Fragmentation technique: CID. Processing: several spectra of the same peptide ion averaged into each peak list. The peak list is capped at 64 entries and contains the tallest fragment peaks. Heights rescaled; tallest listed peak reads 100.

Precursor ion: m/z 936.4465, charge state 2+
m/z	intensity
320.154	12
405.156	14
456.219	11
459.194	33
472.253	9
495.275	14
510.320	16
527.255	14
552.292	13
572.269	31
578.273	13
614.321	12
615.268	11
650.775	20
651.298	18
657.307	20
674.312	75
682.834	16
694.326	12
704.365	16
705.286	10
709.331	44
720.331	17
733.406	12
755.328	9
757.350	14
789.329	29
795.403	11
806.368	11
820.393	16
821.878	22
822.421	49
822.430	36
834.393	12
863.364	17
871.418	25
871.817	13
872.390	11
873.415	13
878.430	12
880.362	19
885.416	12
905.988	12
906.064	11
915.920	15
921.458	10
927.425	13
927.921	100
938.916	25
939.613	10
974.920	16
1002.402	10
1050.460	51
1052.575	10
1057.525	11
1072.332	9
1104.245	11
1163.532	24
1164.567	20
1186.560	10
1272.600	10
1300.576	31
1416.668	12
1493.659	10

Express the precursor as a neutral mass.
By the relation M = (m/z − 1.00728) × 2, M is 1870.878 Da.

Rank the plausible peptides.
MVNNIHLNFDAFHGDK (very strong, 99%)

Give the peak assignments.
| m/z | ion |
|---|---|
| 456.219 | y4 |
| 459.194 | b4 |
| 572.269 | b5 |
| 650.775 | y11++ |
| 657.307 | y6-NH3 |
| 674.312 | y6 |
| 709.331 | b6 |
| 755.328 | y13-H2O++ |
| 789.329 | y7 |
| 822.430 | b7 |
| 863.364 | b15++ |
| 927.425 | prec-H2O++ |
| 927.921 | prec-NH3++ |
| 1050.460 | y9 |
| 1163.532 | y10 |
| 1300.576 | y11 |
| 1416.668 | b12 |